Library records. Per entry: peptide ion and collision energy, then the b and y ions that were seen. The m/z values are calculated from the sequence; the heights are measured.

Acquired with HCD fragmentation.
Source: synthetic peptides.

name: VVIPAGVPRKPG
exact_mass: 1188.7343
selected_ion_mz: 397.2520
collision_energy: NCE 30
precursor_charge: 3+
x: [173.092,199.144,277.674,355.719,391.238,439.764,496.306,554.341,653.409,710.431,781.468,878.521]
rel_int: [5,29,2,3,8,100,11,39,2,27,27,9]
label: ["y2","b2","y5++","y7++","y8++","y9++","y10++","y5","y6","y7","y8","y9"]

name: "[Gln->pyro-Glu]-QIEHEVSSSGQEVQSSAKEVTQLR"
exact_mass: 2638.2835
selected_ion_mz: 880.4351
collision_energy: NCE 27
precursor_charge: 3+
x: [175.119,288.203,416.262,437.261,472.780,491.225,516.296,517.309,559.812,616.378,620.267,623.841,647.781,673.375,697.315,719.336,737.897,745.420,801.926,804.860,806.368,830.437,873.515,873.953,893.400,917.469,944.552,960.985,980.432,1010.519,1012.464,1031.584,1037.453,1075.040,1118.616,1143.570,1165.512,1246.675,1294.555,1345.743,1393.623,1521.682]
rel_int: [13,6,6,6,4,35,7,16,16,16,71,19,19,17,10,59,6,27,4,5,22,14,23,20,6,33,17,100,5,66,6,21,6,40,33,4,14,28,23,5,14,4]
label: ["y1","y2","y3","y7++","y8++","b4","y9++","y4","y10++","y5","b5","y11++","b12++","y12++","b13++","b6","y13++","y6","y14++","b15++","b7","y15++","y7","y16++","b8","y17++","y8","y18++","b9","y19++","b19++","y9","b10","y20++","y10","y21++","b11","y11","b12","y12","b13","b14"]

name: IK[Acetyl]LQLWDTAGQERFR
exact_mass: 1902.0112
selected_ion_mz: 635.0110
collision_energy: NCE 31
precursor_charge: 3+
x: [175.119,284.197,322.187,397.281,478.288,482.752,525.340,540.265,633.305,689.847,753.876,810.418,895.471,964.496]
rel_int: [2,21,1,3,2,18,2,4,16,23,31,100,27,3]
label: ["y1","b2","y2","b3","y3","y8++","b4","y9++","y10++","y11++","y12++","y13++","y14++","y8"]

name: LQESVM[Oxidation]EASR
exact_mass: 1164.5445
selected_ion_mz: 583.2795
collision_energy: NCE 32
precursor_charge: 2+
x: [175.119,242.150,262.151,305.137,333.188,354.671,371.193,398.187,458.225,462.231,526.737,609.266,708.334,795.367,833.371,924.409,1052.468]
rel_int: [5,76,8,3,12,3,12,2,2,16,4,31,13,45,1,100,6]
label: ["y1","b2","y2","y5++","y3","y6++","b3","y7++","b4","y4","y9++","y5","y6","y7","b7","y8","y9"]